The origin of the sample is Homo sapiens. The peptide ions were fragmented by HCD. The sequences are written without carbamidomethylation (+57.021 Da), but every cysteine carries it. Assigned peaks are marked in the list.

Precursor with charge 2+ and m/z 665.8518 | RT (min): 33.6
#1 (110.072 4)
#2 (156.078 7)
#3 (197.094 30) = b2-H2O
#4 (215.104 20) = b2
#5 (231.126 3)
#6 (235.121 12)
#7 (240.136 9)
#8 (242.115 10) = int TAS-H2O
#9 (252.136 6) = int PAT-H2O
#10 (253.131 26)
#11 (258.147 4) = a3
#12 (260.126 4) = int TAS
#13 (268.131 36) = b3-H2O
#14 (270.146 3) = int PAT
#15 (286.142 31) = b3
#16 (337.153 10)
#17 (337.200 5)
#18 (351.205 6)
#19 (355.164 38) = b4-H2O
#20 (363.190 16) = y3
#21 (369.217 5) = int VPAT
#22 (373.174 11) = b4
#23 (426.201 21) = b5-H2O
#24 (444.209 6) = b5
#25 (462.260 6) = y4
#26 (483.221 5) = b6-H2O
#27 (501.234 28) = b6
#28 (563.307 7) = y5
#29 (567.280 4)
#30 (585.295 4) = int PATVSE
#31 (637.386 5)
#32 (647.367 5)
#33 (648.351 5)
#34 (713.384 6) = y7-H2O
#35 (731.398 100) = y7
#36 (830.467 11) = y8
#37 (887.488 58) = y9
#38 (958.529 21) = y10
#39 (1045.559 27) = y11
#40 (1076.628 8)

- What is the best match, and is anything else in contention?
  [+42.0106]-ATASAGVPATVSEK
Estimated probability: 0.99

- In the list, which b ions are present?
  b2, b3, b4, b5 and b6.

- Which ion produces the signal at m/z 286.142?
  For m/z 286.142, the assignment is b3: the first 3 residues (ATA), charge 1+.

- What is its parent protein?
  Ran-binding protein 6 (RANBP6, O60518), residues 3 to 16.